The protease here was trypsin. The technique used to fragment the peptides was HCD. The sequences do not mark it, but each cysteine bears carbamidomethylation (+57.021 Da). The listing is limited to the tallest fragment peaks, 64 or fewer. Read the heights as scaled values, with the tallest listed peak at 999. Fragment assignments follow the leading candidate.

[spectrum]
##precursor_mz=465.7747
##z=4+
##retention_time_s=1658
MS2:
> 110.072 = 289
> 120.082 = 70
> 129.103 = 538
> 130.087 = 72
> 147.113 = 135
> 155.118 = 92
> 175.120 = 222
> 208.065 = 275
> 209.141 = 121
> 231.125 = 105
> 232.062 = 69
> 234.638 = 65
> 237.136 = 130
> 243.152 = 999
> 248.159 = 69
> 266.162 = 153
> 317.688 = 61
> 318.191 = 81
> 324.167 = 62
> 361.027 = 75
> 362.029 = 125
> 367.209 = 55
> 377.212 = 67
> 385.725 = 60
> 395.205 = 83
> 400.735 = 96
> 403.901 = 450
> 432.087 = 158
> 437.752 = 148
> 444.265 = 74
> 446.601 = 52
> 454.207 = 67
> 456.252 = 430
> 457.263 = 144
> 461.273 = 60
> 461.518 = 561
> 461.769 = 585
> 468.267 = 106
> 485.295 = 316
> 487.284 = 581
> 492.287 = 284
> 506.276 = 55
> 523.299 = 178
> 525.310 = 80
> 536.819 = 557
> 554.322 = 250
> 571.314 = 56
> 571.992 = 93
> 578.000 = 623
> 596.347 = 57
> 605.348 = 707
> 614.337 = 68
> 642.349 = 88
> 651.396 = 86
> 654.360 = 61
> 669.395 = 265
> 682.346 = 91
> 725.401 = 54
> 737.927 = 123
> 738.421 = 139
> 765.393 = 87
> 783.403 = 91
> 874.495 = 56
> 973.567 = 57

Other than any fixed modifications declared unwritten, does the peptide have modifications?
None.

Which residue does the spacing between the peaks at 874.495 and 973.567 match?
With a residue mass of 99.068, valine (V) matches the gap of 99.072.

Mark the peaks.
175.120 is y1 +R, 130.087 is y3^3 +GR, 485.295 is y4 +P, 243.152 is y4^2, 614.337 is y5 +E, 874.495 is y7 +FL, 437.752 is y7^2, 973.567 is y8 +V, 487.284 is y8^2, 536.819 is y9^2 +V, 605.348 is y10^2 +H, 403.901 is y10^3, 669.395 is y11^2 +K, 446.601 is y11^3, 737.927 is y12^2 +H, 492.287 is y12^3, 525.310 is y13^3 +V, 554.322 is y14^3 +S, 578.000 is y15^3 +A, 523.299 is b5, 651.396 is b6 +K, 444.265 is b8^2 +HV, 468.267 is y4-17, 234.638 is y4-17^2, 596.347 is y10-18^2, 506.276 is b5-17, 317.688 is b6-17^2, 385.725 is b7-18^2, 461.273 is parent-18^4, 461.518 is parent-17^4, 209.141 is internal-VH-28, 237.136 is internal-VH, 266.162 is internal-HK, 324.167 is internal-SVH, 395.205 is internal-ASVH, 110.072 is H immonium, 120.082 is F immonium, 461.769 is parent-17^4 isotope

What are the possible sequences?
KASVHKHVVFLEPGRR (confidence 99%)

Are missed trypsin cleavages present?
Yes: after K1, K6 and R15 (3 in all).

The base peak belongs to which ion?
The annotation at m/z 243.152 is y4^2, which stands for the last 4 residues (PGRR), charge 2+.

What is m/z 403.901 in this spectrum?
At m/z 403.901: y10^3, corresponding to the last 10 residues (HVVFLEPGRR), charge 3+.

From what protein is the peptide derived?
Amphoterin-induced protein 3 (AMIGO3, Q86WK7), residues 447 to 462.